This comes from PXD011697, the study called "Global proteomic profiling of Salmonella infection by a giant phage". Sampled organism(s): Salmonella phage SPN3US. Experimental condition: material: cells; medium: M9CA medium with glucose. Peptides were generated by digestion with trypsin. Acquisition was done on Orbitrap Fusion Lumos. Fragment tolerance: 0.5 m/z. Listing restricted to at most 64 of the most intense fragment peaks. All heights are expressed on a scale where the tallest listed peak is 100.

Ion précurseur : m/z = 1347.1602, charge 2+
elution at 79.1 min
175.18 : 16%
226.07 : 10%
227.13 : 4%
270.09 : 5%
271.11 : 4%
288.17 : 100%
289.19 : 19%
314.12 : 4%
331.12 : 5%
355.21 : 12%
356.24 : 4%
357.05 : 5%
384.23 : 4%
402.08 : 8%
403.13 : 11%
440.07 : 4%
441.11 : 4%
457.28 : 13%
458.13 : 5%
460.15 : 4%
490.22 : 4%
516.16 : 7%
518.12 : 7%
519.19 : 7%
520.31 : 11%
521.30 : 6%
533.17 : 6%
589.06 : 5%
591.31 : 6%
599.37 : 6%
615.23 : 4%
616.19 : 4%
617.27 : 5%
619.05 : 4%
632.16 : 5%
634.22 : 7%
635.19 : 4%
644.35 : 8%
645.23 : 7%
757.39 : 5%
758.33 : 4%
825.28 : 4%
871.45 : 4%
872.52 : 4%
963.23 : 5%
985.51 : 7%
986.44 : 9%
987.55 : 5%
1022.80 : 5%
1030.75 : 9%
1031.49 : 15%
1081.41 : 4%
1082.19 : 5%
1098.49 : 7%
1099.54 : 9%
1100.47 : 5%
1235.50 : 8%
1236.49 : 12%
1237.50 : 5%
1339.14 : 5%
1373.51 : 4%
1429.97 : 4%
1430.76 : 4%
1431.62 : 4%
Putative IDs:
1. ASENMTPQEYIGHHLNNLQLDLR: very strong
Chemical formula: C115H181N35O38S | Theoretical neutral mass: 2692.3027 Da | Mass error: +1.2 ppm | Matched intensity: 44% | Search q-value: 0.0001 | Neutral mass: 2692.306 Da | Stretches of unproven order: A1-N4, P7-H13, Q19-L20, D21-L22
Assigned peaks:
y1 +R: 175.18
y3 +DL: 403.13
y5 +QL: 644.35
y6 +L: 757.39
y7 +N: 871.45
y8 +N: 985.51
y9 +L: 1098.49
y10 +H: 1235.50
y17(2+): 1030.75
b4: 402.08
b5 +M: 533.17
b6 +T: 634.22
b4-H2O: 384.23
b6-H2O: 616.19
b6-NH3: 617.27
a11: 1236.49
y2 or b3: 288.17
b6 isotope: 635.19